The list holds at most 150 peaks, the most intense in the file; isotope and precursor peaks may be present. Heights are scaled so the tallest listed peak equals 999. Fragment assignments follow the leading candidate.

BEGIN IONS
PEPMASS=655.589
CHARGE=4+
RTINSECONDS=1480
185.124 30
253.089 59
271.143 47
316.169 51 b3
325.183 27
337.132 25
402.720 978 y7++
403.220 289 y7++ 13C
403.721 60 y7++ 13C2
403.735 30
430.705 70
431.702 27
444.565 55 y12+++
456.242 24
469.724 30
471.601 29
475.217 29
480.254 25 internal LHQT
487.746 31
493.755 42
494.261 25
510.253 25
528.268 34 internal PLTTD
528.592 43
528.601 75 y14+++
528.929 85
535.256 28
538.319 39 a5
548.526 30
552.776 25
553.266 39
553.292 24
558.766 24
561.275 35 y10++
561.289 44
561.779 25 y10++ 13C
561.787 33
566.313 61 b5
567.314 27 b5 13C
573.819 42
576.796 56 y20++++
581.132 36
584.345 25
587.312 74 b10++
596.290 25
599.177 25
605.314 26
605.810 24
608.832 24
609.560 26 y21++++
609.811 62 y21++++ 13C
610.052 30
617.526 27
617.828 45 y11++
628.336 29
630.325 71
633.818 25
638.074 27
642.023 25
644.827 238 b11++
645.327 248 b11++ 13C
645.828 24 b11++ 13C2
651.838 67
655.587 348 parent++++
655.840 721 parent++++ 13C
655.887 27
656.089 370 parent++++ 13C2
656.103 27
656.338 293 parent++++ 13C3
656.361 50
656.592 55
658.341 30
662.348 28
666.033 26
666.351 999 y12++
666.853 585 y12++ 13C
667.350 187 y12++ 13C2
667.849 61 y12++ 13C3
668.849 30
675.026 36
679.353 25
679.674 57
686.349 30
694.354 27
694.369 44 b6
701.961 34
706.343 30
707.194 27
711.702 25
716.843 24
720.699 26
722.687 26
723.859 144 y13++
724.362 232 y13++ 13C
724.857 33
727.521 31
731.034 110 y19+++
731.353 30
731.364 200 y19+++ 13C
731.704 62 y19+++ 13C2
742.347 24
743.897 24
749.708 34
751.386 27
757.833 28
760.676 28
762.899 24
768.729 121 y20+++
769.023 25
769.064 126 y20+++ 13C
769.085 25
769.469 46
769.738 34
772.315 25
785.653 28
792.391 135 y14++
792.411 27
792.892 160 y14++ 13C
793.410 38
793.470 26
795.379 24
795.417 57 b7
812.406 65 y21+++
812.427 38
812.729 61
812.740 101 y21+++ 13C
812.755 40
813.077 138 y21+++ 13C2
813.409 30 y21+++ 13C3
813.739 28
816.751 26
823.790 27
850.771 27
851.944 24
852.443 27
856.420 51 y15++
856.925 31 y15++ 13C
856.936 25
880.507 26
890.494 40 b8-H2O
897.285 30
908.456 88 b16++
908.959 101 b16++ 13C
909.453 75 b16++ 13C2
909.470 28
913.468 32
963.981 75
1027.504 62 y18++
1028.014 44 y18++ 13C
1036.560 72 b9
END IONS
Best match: ALMLHQTIQHDPLTTDLRSSADR
Est. probability: 99%
Modifications: none
Theoretical neutral mass: 2618.3235 Da
Share of listed intensity explained: 72%
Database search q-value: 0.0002
Measured neutral mass: 2618.327 Da
Stretches of unproven order: A1-L2, T14-D16, L17-R23

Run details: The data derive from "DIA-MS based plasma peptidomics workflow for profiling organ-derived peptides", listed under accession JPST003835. Organism: Mus musculus. Recorded for this sample: material: kidney; extract: endogenous peptide extract. The workflow contained no protease digestion step. The instrument was timsTOF HT.